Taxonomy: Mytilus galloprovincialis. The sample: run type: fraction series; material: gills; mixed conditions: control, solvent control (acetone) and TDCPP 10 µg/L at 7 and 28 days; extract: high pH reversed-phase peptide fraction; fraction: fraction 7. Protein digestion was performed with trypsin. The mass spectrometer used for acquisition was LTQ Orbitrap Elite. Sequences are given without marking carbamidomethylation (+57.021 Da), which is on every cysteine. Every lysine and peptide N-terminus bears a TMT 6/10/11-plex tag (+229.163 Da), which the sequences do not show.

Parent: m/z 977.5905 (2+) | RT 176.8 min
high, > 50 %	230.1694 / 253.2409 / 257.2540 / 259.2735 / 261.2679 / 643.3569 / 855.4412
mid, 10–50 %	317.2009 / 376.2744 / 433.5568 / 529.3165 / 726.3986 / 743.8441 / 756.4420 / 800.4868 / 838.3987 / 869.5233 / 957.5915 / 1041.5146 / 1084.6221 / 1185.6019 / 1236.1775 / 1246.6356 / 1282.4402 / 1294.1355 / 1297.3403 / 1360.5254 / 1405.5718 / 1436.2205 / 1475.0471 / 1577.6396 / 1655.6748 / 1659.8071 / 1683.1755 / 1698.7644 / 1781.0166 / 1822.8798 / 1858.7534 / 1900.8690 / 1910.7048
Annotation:
376.27  y1
957.59  y7
529.32  b3
643.36  b4
756.44  b5
869.52  b6
1084.62  b8
230.17  intact tag
Ranking:
1. ALDNLIQSGPNLLK	0.99
Calculated monoisotopic mass: 1953.1665 Da
Precursor mass error: -0.0 ppm
Matched intensity: 22%
Cleavages seen: 7 of 13
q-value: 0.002
Protein: RRM domain-containing protein (MGAL_10B020971, A0A8B6BZT7)
Position in protein: 614-627
Organism: Mytilus galloprovincialis
Neutral mass: 1953.166 Da